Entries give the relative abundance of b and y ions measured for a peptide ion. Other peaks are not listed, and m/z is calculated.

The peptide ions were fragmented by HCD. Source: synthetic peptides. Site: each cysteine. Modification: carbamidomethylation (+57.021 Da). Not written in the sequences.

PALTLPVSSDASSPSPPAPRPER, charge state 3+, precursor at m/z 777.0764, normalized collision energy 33
169.10 ; intensité 28 <b2>
175.12 ; intensité 15 <y1>
282.18 ; intensité 17 <b3>
383.23 ; intensité 12 <b4>
401.21 ; intensité 2 <y3>
460.26 ; intensité 1 <y8 2+>
496.31 ; intensité 4 <b5>
552.30 ; intensité 3 <y10 2+>
595.82 ; intensité 2 <y11 2+>
639.33 ; intensité 3 <y12 2+>
674.85 ; intensité 23 <y13 2+>
732.37 ; intensité 4 <y14 2+>
775.88 ; intensité 4 <y15 2+>
819.40 ; intensité 10 <y16 2+>
868.93 ; intensité 3 <y17 2+>
917.46 ; intensité 100 <y18 2+>
919.51 ; intensité 2 <y8>
974.00 ; intensité 13 <y19 2+>
1024.52 ; intensité 18 <y20 2+>
1081.07 ; intensité 10 <y21 2+>
1116.58 ; intensité 9 <y22 2+>

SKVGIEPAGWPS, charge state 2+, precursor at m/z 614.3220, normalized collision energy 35
203.10 ; intensité 100 <y2>
216.13 ; intensité 4 <b2>
315.20 ; intensité 3 <b3>
372.22 ; intensité 1 <b4>
389.18 ; intensité 1 <y3>
485.31 ; intensité 3 <b5>
614.35 ; intensité 5 <b6>
782.44 ; intensité 2 <b8>
839.46 ; intensité 5 <b9>
1025.54 ; intensité 5 <b10>

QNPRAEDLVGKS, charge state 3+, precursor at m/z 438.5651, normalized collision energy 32
106.05 ; intensité 18 <y1>
195.62 ; intensité 5 <y4 2+>
234.14 ; intensité 40 <y2>
243.11 ; intensité 11 <b2>
252.16 ; intensité 3 <y5 2+>
291.17 ; intensité 100 <y3>
340.16 ; intensité 4 <b3>
390.23 ; intensité 68 <y4>
406.19 ; intensité 4 <b7 2+>
487.77 ; intensité 3 <y9 2+>
496.26 ; intensité 3 <b4>
503.32 ; intensité 9 <y5>
536.29 ; intensité 49 <y10 2+>
593.31 ; intensité 8 <y11 2+>
618.35 ; intensité 13 <y6>
696.34 ; intensité 4 <b6>
811.37 ; intensité 22 <b7>
924.45 ; intensité 15 <b8>

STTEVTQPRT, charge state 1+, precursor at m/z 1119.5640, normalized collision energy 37
290.13 ; intensité 20 <b3>
373.22 ; intensité 78 <y3>
419.18 ; intensité 100 <b4>
501.28 ; intensité 31 <y4>
518.25 ; intensité 53 <b5>
619.29 ; intensité 32 <b6>
701.39 ; intensité 79 <y6>
1000.51 ; intensité 23 <b9>

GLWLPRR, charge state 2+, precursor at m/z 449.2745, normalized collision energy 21
171.11 ; intensité 11 <b2>
175.12 ; intensité 43 <y1>
271.18 ; intensité 12 <y4 2+>
357.19 ; intensité 73 <b3>
364.22 ; intensité 69 <y5 2+>
428.27 ; intensité 100 <y3>
470.28 ; intensité 13 <b4>
541.36 ; intensité 20 <y4>
723.43 ; intensité 39 <b6>
727.44 ; intensité 16 <y5>

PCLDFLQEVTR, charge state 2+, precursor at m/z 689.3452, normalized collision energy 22
175.12 ; intensité 9 <y1>
258.09 ; intensité 96 <b2>
276.17 ; intensité 16 <y2>
371.17 ; intensité 47 <b3>
375.24 ; intensité 12 <y3>
486.20 ; intensité 48 <b4>
504.28 ; intensité 20 <y4>
632.34 ; intensité 41 <y5>
633.27 ; intensité 18 <b5>
640.82 ; intensité 30 <y10 2+>
745.42 ; intensité 36 <y6>
746.35 ; intensité 19 <b6>
874.41 ; intensité 11 <b7>
892.49 ; intensité 53 <y7>
1003.46 ; intensité 6 <b8>
1007.52 ; intensité 59 <y8>
1102.52 ; intensité 10 <b9>
1120.60 ; intensité 100 <y9>
1203.57 ; intensité 3 <b10>
1280.63 ; intensité 21 <y10>

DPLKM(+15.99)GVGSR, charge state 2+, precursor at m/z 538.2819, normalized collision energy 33
175.12 ; intensité 2 <y1>
213.09 ; intensité 10 <b2>
262.15 ; intensité 1 <y2>
319.17 ; intensité 6 <y3>
326.17 ; intensité 8 <b3>
375.70 ; intensité 14 <y7 2+>
418.24 ; intensité 2 <y4>
432.24 ; intensité 8 <y8 2+>
454.27 ; intensité 3 <b4>
475.26 ; intensité 17 <y5>
480.77 ; intensité 100 <y9 2+>
601.30 ; intensité 1 <b5>
622.30 ; intensité 23 <y6>
658.32 ; intensité 1 <b6>
750.39 ; intensité 15 <y7>
757.39 ; intensité 1 <b7>
863.48 ; intensité 5 <y8>
901.44 ; intensité 1 <b9>

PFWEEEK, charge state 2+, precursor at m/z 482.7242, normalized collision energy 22
147.11 ; intensité 10 <y1>
245.13 ; intensité 56 <b2>
276.16 ; intensité 28 <y2>
360.66 ; intensité 1 <y5 2+>
405.20 ; intensité 7 <y3>
431.21 ; intensité 7 <b3>
434.20 ; intensité 4 <y6 2+>
534.24 ; intensité 12 <y4>
560.25 ; intensité 7 <b4>
689.29 ; intensité 16 <b5>
720.32 ; intensité 100 <y5>
818.34 ; intensité 6 <b6>
867.39 ; intensité 48 <y6>

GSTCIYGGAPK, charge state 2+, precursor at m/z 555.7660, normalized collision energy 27
145.06 ; intensité 5 <b2>
147.11 ; intensité 4 <y1>
244.17 ; intensité 35 <y2>
315.20 ; intensité 4 <y3>
372.22 ; intensité 5 <y4>
406.14 ; intensité 6 <b4>
429.25 ; intensité 34 <y5>
433.22 ; intensité 20 <y8 2+>
483.74 ; intensité 28 <y9 2+>
519.22 ; intensité 4 <b5>
527.26 ; intensité 4 <y10 2+>
592.31 ; intensité 100 <y6>
682.29 ; intensité 1 <b6>
705.39 ; intensité 65 <y7>
865.42 ; intensité 49 <y8>
867.37 ; intensité 2 <b9>
966.47 ; intensité 13 <y9>

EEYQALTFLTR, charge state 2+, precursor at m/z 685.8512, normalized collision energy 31
175.12 ; intensité 20 <y1>
259.09 ; intensité 51 <b2>
276.17 ; intensité 16 <y2>
389.25 ; intensité 13 <y3>
422.16 ; intensité 8 <b3>
536.32 ; intensité 34 <y4>
550.21 ; intensité 4 <b4>
556.81 ; intensité 3 <y9 2+>
621.25 ; intensité 6 <b5>
637.37 ; intensité 82 <y5>
750.45 ; intensité 75 <y6>
821.49 ; intensité 100 <y7>
949.55 ; intensité 41 <y8>
1112.61 ; intensité 24 <y9>

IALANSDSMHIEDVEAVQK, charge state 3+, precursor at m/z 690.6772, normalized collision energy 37
147.11 ; intensité 27 <y1>
185.13 ; intensité 100 <b2>
275.17 ; intensité 31 <y2>
369.25 ; intensité 3 <b4>
374.24 ; intensité 13 <y3>
445.28 ; intensité 14 <y4>
574.32 ; intensité 5 <y5>
584.30 ; intensité 6 <y10 2+>
788.41 ; intensité 6 <y7>
794.37 ; intensité 3 <y14 2+>
851.39 ; intensité 8 <y15 2+>
917.46 ; intensité 13 <y8>
1030.54 ; intensité 6 <y9>
1167.60 ; intensité 4 <y10>